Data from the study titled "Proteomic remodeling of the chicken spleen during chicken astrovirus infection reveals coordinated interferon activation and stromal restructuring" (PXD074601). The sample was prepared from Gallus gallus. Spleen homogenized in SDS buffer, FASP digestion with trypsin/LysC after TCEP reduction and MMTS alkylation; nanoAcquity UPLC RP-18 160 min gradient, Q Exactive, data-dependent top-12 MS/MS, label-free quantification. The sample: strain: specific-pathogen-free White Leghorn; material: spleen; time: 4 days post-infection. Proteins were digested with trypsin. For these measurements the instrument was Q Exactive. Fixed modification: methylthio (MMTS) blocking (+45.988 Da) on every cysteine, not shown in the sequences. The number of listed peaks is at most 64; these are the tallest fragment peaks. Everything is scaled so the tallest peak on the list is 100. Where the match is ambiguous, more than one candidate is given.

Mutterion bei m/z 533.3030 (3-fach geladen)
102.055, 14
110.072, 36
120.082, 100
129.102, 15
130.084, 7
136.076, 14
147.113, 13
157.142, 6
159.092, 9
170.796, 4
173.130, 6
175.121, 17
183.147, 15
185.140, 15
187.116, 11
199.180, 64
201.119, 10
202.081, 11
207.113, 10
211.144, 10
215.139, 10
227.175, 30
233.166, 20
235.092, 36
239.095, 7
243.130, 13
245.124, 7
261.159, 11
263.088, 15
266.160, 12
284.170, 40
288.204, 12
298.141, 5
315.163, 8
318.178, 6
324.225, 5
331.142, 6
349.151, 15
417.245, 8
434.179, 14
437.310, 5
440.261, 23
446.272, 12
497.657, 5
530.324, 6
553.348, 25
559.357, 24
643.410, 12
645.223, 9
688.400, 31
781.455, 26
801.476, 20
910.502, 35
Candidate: ILFSNIEDILGVHK (confident, 99%)
Formula: C74H120N18O21 | Mass error: -0.2 ppm | Explained intensity: 60% | Bond coverage: 7 of 13 | Protein match: Phosphatidylinositol-3,4,5-trisphosphate dependent Rac exchange factor 1 (PREX1, A0A8V0ZX63) | Protein positions: 80-93 | Taxon: Gallus gallus | Residues whose order the peaks leave open: F3-I6, D8-I9, G11-V12
Fragment ions: E immonium (102.055) | H immonium (110.072) | F immonium (120.082) | y1-H2O (129.102) | y1-NH3 (130.084) | y1 (147.113) | a2 (199.180) | int SN (202.081) | b2 (227.175) | int LF-CO (233.166) | int LF (261.159) | y2-H2O (266.160) | y2 (284.170) | int SNI (315.163) | int FSN-H2O (331.142) | int FSN (349.151) | y4 (440.261) | y5 (553.348) | b6 (688.400) | y7 (781.455) | y8 (910.502)